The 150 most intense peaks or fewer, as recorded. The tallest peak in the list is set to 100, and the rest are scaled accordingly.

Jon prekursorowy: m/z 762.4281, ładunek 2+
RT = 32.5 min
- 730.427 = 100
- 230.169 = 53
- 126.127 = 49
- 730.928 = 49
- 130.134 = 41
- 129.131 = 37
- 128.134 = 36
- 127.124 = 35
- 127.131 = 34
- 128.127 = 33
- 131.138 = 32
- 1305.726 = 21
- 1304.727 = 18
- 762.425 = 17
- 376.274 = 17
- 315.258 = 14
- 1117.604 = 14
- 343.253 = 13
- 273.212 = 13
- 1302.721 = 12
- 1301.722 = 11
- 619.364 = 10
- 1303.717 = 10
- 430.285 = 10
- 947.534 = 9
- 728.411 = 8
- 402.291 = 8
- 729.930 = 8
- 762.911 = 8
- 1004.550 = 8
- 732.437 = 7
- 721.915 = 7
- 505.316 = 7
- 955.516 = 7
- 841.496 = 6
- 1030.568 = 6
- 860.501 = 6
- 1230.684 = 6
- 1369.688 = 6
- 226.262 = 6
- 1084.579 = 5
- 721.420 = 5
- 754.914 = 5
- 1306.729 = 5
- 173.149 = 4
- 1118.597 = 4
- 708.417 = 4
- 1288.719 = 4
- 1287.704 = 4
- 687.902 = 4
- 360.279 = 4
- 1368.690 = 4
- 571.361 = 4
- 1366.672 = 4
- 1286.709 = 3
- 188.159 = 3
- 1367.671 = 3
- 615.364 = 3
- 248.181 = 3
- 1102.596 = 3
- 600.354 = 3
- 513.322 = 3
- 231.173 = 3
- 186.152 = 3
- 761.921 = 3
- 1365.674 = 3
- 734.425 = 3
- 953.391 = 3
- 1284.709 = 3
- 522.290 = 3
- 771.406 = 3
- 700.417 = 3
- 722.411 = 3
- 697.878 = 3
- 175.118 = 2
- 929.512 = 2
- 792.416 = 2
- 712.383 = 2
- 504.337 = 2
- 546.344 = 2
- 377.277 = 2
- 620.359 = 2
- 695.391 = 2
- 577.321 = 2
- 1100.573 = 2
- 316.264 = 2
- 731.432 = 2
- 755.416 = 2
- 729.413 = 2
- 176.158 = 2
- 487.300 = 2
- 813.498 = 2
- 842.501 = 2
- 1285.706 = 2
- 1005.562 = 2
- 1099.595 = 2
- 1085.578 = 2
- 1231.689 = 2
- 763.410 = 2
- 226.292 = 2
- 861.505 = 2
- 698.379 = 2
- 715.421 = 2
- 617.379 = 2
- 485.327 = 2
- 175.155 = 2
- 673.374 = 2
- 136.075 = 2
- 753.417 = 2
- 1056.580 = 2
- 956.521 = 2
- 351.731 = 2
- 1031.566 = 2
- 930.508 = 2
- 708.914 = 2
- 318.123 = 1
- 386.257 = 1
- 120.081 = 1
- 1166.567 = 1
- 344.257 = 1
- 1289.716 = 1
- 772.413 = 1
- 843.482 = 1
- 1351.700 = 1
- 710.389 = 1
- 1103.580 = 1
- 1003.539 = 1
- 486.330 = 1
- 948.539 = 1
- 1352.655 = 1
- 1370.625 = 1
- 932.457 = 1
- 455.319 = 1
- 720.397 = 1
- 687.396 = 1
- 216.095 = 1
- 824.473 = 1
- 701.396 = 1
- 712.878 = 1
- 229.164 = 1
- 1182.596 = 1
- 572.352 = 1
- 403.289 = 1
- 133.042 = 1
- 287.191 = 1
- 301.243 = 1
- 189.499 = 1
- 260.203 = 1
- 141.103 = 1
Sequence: (tmt)-LSM(ox)SQLNEK(tmt) (confident)
Modified residues: a TMT 6/10/11-plex tag on the N-terminus, oxidation on M3 and a TMT 6/10/11-plex tag on K9
Calculated monoisotopic mass: 1522.8431 Da
Error: -0.9 ppm
Explained intensity: 68%
Cleavages seen: 8 of 8
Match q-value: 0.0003
Protein: ATP-dependent RNA helicase A (DHX9, Q08211)
Precursor neutral mass: 1522.842 Da
Marked peaks:
mz,ion
730.427,prec-CH4SO 2+
230.169,whole tag
126.127,reporter
730.928,prec-CH4SO 2+ M+1
130.134,reporter
129.131,reporter
128.134,reporter
127.124,reporter
127.131,reporter
128.127,reporter
131.138,reporter
762.425,prec 2+
376.274,y1
315.258,a1
1117.604,y8-CH4SO
343.253,b1
619.364,y3
430.285,b2
947.534,y6
728.411,b5-CH4SO
402.291,a2
732.437,y4
505.316,y2
841.496,b6-CH4SO
1030.568,y7-CH4SO
860.501,y5
1084.579,b8-CH4SO
1118.597,y8-CH4SO M+1
600.354,b4-CH4SO
513.322,b3-CH4SO
231.173,whole tag M+1
929.512,y6-H2O
792.416,b5
377.277,y1 M+1
577.321,b3
316.264,a1 M+1
731.432,prec-CH4SO 2+ M+2
729.413,b5-CH4SO M+1
487.300,y2-H2O
842.501,b6-CH4SO M+1
1085.578,b8-CH4SO M+1
861.505,y5 M+1
715.421,y4-NH3
753.417,prec-H2O 2+
1031.566,y7-CH4SO M+1
930.508,y6-H2O M+1
344.257,b1 M+1
843.482,y5-NH3
948.539,y6 M+1

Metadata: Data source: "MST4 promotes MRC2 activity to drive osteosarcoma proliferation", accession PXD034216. Organism: Homo sapiens. Cell pellets lysed in SDT buffer, FASP trypsin digestion, TMT 6-plex labelling, high-pH reverse-phase fractionation, nanoLC C18 separation, Orbitrap data-dependent top10 HCD acquisition in positive mode. The sample: strain: SaOS-2; material: osteosarcoma cells; tmt mix: MST4 overexpression and empty vector control, three replicates each. The sample was digested using trypsin. Peptides were fragmented with HCD and the spectra were recorded on Orbitrap Fusion.